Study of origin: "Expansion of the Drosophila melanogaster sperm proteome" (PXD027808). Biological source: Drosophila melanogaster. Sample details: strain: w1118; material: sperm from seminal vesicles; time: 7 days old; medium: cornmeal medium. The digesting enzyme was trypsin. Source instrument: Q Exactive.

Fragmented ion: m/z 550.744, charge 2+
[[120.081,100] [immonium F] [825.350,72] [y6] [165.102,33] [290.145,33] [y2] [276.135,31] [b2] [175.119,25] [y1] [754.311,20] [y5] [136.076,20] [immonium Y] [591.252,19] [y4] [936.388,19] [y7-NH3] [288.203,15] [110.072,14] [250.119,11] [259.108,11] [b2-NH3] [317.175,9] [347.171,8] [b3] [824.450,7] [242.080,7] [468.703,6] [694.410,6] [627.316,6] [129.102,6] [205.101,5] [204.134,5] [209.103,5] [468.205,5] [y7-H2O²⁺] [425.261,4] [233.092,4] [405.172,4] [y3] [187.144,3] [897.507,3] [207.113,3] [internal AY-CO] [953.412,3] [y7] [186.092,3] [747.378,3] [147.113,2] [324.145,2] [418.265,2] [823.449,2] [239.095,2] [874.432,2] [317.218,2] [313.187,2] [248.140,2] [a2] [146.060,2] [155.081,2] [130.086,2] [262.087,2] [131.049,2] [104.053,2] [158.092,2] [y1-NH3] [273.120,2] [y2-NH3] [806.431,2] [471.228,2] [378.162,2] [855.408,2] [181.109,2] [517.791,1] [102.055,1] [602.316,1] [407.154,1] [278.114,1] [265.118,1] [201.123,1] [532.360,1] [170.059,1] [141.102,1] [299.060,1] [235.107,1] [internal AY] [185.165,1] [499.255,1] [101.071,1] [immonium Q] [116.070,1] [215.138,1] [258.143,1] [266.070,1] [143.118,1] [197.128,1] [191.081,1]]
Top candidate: FQAYWDDR [near certain, 99%]
Mods: none | Elemental formula: C51H65N13O15 | Theoretical neutral mass: 1099.4723 Da | Intensity explained: 63% | Observed mass: 1099.473 Da | Stretches of unproven order: none
Apparently also in the isolation window: NYEYLTIGK/2 at m/z 550.78, with 147.113 y1, 204.134 y2, 278.114 b2, 317.218 y3, 407.154 b3, 418.265 y4, 694.410 y6, 823.449 y7